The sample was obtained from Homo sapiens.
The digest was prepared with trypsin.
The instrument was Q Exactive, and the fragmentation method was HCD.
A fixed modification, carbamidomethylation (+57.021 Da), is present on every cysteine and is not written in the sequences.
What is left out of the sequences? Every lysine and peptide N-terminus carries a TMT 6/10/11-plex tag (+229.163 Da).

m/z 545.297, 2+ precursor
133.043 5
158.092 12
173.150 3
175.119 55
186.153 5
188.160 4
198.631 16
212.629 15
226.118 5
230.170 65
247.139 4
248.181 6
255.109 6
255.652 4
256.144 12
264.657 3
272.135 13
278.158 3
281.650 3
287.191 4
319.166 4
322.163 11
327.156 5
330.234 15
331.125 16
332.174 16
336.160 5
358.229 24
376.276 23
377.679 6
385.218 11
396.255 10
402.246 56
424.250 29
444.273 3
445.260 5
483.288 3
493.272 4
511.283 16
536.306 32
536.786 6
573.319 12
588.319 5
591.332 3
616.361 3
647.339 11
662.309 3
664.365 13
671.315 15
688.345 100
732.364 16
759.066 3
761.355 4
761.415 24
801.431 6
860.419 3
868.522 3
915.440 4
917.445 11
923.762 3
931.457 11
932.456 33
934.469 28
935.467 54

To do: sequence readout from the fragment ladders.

Neutral mass 1088.579 Da (precursor m/z 545.297, 2+).

y series | from C-terminus | start H2O + H+ (19.018):
y1 175.119: +156.101 = R
y3 402.246: +227.127 = a gap that fits A + R, or L/I + N, or Q + V (order open)
y? 732.364: +330.118 = a gap that this step does not resolve
Gap between the last y ion and the whole peptide (MH+): 357.22 = Q with the terminal +229.16

Stepping through the b ions from the N-terminus, beginning from a proton (1.007):
b1 358.229: +357.222 = Q with the terminal +229.16
b2 445.260: +87.031 = S
b3 573.319: +128.059 = Q
b4 688.345: +115.026 = D
b5 801.431: +113.086 = L/I
Delta mass, final b ion to full peptide (MH+ minus water): 270.15 = a gap that fits N + R (order open)

Given the precursor mass, the b ion at 801.431 and the y ion at 175.119 break bonds that are 114.04 apart: N

Peptide matched to the spectrum: QSQDLNR, computed mass 1088.578 Da. The masses do not tell L from I, so that choice is not read from the ladders.

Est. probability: 95%
Peaks accounted for: b4 at 688.345 | tag ion at 230.170 | y3 at 402.246 | y1 at 175.119 | b1 at 358.229 | y6 at 732.364 | internal SQD at 331.125 | a1 at 330.234 | b4-NH3 at 671.315 | y2-NH3 at 272.135 | y1-NH3 at 158.092 | b3 at 573.319 | y3-NH3 at 385.218 | b5 at 801.431 | prec-NH3++ at 536.786 | b2 at 445.260